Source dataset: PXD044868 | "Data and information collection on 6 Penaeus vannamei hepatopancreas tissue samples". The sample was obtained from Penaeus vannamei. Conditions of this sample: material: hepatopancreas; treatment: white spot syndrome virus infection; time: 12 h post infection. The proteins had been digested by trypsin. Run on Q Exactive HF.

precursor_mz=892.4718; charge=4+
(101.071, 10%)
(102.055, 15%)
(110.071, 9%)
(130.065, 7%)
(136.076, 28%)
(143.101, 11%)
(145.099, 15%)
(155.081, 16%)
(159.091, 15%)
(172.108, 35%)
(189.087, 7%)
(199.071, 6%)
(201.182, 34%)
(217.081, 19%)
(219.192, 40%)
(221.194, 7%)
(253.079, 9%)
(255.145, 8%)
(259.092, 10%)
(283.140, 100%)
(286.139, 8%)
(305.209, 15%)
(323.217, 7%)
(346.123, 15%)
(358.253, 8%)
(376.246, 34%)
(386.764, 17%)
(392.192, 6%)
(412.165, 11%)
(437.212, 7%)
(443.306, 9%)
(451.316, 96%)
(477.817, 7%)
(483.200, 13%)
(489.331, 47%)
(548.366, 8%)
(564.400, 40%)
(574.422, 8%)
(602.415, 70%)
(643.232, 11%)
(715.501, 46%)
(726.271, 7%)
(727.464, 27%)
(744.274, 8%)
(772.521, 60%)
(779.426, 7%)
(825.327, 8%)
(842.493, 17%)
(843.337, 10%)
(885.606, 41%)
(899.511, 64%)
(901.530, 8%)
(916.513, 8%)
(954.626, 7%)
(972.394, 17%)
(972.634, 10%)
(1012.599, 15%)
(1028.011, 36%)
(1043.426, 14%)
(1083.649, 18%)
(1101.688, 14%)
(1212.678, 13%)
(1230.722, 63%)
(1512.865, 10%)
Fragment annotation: 451.316 (y1), 564.400 (y2), 727.464 (y3), 842.493 (y4), 899.511 (y5), 1012.599 (y6), 1083.649 (y7), 1212.678 (y8), 1028.011 (y16^2+), 376.246 (b1), 489.331 (b2), 602.415 (b3), 715.501 (b4), 772.521 (b5), 885.606 (b6), 972.634 (b7), 1101.688 (b8), 1230.722 (b9), 1512.865 (b12), 954.626 (b7-H2O), 574.422 (a3), 155.081 (internal PG), 189.087 (internal SE-CO), 199.071 (internal SE-H2O), 217.081 (internal SE), 259.092 (internal EE), 283.140 (internal PGQ), 286.139 (internal LGD), 346.123 (internal SEE), 412.165 (internal PGPC[Carbamidomethyl]), 437.212 (internal PGQPG), 483.200 (internal PGPC[Carbamidomethyl]A), 643.232 (internal PGPC[Carbamidomethyl]AC[Carbamidomethyl]), 101.071 (immonium Q), 102.055 (immonium E), 136.076 (immonium Y)
Peptide: [iTRAQ8plex]-ALIIGISEEPGQPGPC[Carbamidomethyl]AC[Carbamidomethyl]TVEALGDYLK[iTRAQ8plex] (99%)
Modifications: an iTRAQ 8-plex tag on the N-terminus, carbamidomethylation on C16, carbamidomethylation on C18 and an iTRAQ 8-plex tag on K28
Formula: C143[13C]14H256N38[15N]2O49S2
Theoretical neutral mass: 3565.8622 Da
Precursor mass error: -1.1 ppm
Intensity explained: 74%
Bond coverage: 18 of 27
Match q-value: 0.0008
Neutral mass: 3565.858 Da
Cleavage: one end was not made by the enzyme
Order not fixed by the main ion series: P10-Q12, P13-V20